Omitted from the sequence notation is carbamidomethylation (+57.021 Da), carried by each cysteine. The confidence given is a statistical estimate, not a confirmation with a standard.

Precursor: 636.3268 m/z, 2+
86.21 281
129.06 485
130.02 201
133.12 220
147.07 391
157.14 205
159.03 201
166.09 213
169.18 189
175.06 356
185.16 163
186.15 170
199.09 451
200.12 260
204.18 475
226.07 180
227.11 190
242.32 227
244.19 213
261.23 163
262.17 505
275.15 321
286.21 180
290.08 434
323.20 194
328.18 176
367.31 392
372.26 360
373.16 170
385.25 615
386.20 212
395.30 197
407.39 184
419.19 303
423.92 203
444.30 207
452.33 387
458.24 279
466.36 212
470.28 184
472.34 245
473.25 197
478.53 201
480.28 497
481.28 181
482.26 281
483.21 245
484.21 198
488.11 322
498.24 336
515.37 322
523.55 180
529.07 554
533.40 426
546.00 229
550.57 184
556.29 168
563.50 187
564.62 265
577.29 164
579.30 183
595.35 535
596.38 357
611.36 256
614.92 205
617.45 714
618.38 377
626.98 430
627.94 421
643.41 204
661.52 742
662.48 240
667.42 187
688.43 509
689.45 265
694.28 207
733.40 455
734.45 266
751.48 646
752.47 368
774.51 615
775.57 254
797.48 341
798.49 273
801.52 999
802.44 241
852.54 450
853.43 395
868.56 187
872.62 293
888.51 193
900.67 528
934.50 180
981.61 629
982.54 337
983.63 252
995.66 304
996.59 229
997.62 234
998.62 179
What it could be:
- [Gln->pyro-Glu]-QADSLLKEEAGK, probability 0.99
Mods: cyclisation to pyroglutamate on the N-terminus
Formula: C54H90N14O21
Calculated monoisotopic mass: 1270.6405 Da
Mass error: -1.1 ppm
Intensity explained: 24%
Bond coverage: 9 of 11
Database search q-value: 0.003
Measured neutral mass: 1270.639 Da
Residues the ladder does not order: Q1-D3
Annotated peaks:
86.21 imm L/I
147.07 y1
166.09 b2-17
204.18 y2
275.15 y3
385.25 b4
386.20 b4+i
444.30 y8^2
470.28 a5
480.28 b5-18
488.11 y9^2
498.24 b5
533.40 y5
611.36 b6
643.41 y6-18
661.52 y6
662.48 y6+i
774.51 y7
775.57 y7+i
868.56 b8
997.62 b9
998.62 b9+i

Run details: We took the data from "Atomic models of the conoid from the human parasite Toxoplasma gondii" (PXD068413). In terms of species, the sample is from Toxoplasma gondii. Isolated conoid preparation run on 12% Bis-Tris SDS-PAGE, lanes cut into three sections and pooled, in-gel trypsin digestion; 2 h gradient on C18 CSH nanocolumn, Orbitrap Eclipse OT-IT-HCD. Proteolysis: trypsin. MS instrument: Orbitrap Eclipse. The fragment scans are low resolution (about ±0.5 m/z).